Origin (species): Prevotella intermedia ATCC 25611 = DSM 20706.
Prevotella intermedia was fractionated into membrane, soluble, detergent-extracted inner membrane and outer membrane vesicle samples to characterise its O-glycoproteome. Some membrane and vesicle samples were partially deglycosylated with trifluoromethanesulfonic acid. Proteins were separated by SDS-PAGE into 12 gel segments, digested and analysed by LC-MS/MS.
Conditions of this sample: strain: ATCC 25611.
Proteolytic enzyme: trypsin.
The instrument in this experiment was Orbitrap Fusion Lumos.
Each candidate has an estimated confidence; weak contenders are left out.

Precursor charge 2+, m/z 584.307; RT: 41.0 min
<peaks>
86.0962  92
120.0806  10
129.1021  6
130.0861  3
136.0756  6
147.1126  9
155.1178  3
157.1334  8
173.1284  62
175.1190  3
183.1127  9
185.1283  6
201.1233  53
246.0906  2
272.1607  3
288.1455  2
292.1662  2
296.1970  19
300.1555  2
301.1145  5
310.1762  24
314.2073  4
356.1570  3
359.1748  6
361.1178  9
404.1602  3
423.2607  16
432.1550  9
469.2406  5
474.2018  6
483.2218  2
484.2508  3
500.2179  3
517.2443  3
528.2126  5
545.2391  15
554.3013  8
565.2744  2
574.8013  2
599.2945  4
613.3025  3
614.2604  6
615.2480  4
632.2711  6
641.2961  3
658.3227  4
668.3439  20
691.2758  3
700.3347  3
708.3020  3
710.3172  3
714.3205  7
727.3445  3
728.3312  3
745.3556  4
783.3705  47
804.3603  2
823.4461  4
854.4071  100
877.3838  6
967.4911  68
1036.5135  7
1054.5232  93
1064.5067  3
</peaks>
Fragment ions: 147.1126 y1 +K, 310.1762 y2 +Y, 423.2607 y3 +L, 554.3013 y4 +M, 668.3439 y5 +N, 783.3705 y6 +D, 854.4071 y7 +A, 967.4911 y8 +L, 484.2508 y8++, 1054.5232 y9 +S, 201.1233 b2 +IS, 314.2073 b3 +L, 745.3556 b7, 129.1021 y1-H2O, 130.0861 y1-NH3, 292.1662 y2-H2O, 1036.5135 y9-H2O, 183.1127 b2-H2O, 296.1970 b3-H2O, 727.3445 b7-H2O, 728.3312 b7-NH3, 173.1284 a2, 157.1334 int LA-CO, 185.1283 int LA, 246.0906 int NM, 272.1607 int SLA, 300.1555 int LAD, 301.1145 int ADN, 359.1748 int NML, 361.1178 int DNM, 432.1550 int ADNM, 474.2018 int DNML, 86.0962 immonium L/I, 136.0756 immonium Y
Peptide candidates:
1) ISLADNMLYK	firm
PTMs: none
Intensity explained: 85%
Bond coverage: 9 of 9
Observed mass: 1166.599 Da
Peptide ends: one end was not made by the enzyme
Stretches of unproven order: none